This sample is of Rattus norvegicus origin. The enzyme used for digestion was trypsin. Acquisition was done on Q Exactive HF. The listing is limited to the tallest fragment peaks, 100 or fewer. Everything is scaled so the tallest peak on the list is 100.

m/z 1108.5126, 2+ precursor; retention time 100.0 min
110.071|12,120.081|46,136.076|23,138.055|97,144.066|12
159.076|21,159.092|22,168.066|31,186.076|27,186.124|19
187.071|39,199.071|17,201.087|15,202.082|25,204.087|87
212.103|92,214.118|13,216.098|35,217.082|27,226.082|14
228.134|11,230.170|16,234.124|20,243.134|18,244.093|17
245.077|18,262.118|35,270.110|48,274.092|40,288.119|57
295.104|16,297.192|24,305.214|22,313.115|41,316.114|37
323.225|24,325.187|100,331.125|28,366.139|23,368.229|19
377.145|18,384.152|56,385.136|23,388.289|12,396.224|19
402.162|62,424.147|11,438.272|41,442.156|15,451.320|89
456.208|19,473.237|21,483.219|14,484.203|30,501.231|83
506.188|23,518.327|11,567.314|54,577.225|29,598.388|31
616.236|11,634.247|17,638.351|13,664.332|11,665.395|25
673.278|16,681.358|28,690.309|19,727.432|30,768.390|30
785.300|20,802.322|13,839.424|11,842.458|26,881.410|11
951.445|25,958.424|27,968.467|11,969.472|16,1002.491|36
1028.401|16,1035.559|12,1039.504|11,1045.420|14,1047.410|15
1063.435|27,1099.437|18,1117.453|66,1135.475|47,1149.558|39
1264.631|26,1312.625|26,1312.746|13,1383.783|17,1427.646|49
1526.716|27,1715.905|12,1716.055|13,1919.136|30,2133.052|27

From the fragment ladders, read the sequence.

At charge 2+, a precursor m/z of 1108.5126 gives a neutral mass of 2215.011 Da.

Reading from the C-terminal end, the y series starts at water plus a proton (19.018):
y1 451.320: +432.302 = K(+304.21)
y2 598.388: +147.068 = F
y3 727.432: +129.044 = E
y4 842.458: +115.026 = D
y5 1002.491: +160.033 = C(+57.02)
y6 1149.558: +147.067 = F
y7 1312.625: +163.067 = Y
y8 1427.646: +115.021 = D
y9 1526.716: +99.070 = V
From the final y ion to the whole peptide (MH+): 689.30 = a gap that this step does not resolve

Stepping through the b ions from the N-terminus, beginning from a proton (1.007):
b2 262.118: +261.111 = a gap, perhaps F + N
b3 377.145: +115.027 = D
b4 506.188: +129.043 = E
b5 577.225: +71.037 = A
b6 690.309: +113.084 = L/I

Sequence with mass gaps: [261.111 Da]DEALVDYFC[Carbamidomethyl]DEFK[TMTpro]. L = Leu or Ile.

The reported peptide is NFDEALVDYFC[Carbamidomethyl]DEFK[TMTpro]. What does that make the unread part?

NF accounts for the 261.111 gap (calc. 261.111).
Calculated mass 2215.010 Da; observed 2215.011 Da.

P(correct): 99%
Fragment matches:
- y1, 451.320
- y2, 598.388
- y3, 727.432
- y4, 842.458
- y5, 1002.491
- y6, 1149.558
- y7, 1312.625
- y8, 1427.646
- y9, 1526.716
- b2, 262.118
- b3, 377.145
- b4, 506.188
- b5, 577.225
- b6, 690.309
- b6-NH3, 673.278
- a2, 234.124
- int DEA, 316.114
- immonium F, 120.081
- immonium Y, 136.076
- tag ion, 305.214